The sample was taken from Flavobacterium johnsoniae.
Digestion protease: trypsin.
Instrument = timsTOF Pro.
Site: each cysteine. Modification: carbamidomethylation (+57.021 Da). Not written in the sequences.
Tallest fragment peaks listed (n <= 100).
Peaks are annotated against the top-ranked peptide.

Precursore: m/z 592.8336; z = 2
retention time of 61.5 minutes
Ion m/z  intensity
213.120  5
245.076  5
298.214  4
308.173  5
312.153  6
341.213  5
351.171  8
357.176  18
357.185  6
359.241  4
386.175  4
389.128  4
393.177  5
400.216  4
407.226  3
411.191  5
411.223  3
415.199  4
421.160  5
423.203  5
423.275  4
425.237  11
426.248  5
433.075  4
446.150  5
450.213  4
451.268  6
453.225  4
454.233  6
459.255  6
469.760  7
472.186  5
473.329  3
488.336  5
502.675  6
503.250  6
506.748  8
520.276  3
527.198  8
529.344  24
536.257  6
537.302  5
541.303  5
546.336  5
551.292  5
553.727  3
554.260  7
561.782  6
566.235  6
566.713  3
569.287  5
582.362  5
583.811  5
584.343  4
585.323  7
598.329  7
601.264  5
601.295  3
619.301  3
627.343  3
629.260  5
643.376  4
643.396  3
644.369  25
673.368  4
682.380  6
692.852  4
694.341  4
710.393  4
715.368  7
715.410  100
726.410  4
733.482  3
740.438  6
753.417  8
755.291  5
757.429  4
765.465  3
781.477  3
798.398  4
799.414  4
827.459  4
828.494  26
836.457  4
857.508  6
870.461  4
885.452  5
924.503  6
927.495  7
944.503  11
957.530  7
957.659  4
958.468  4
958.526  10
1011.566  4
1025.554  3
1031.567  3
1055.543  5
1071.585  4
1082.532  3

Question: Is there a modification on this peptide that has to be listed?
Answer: Yes, the peptide is modified: deamidation on N6.

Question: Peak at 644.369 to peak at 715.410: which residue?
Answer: Here the gap is 71.041, a match for alanine (A) with its residue mass of 71.037.

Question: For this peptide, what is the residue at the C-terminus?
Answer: R, arginine.

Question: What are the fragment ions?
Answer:
715.410 y7
828.494 y8
644.369 y6
529.344 y5
357.176 b3
957.530 y9
541.303 b5
298.214 int(LLA)
1071.585 y10
359.241 y3
627.343 y6-NH3

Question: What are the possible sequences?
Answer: LNEIAN(+0.98)GLLAR, almost certain

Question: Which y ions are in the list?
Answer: y3, y5, y6, y7, y8, y9 and y10.

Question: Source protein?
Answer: Protease-4 (SAMN05444388_101194, A0A1M5G010), residues 233 to 243; number of other genes with the same peptide: 1.

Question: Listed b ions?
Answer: b3 and b5.